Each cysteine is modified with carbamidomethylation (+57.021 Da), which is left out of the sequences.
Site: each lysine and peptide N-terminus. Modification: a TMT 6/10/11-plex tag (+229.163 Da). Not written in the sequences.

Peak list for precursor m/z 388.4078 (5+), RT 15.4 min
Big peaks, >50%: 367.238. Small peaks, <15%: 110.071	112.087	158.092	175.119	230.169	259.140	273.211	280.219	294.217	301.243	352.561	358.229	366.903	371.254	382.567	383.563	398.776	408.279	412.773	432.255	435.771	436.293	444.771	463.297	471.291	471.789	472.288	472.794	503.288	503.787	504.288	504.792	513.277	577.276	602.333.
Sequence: KHHLDGETEEER (prob. 0.60); or other (prob. 0.40)
Annotation: 175.12 y1; 294.22 b1++; 158.09 y1-NH3; 110.07 imm(H); 112.09 imm(R-NH3); 230.17 whole tag

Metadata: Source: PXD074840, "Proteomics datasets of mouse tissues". Material from Mus musculus was analysed. Conditions of this sample: strain: C57BL/6N; sex: male and female mixed in TMT set. Protease: trypsin. The measurements used Orbitrap Exploris 240 as the mass spectrometer and HCD for fragmentation.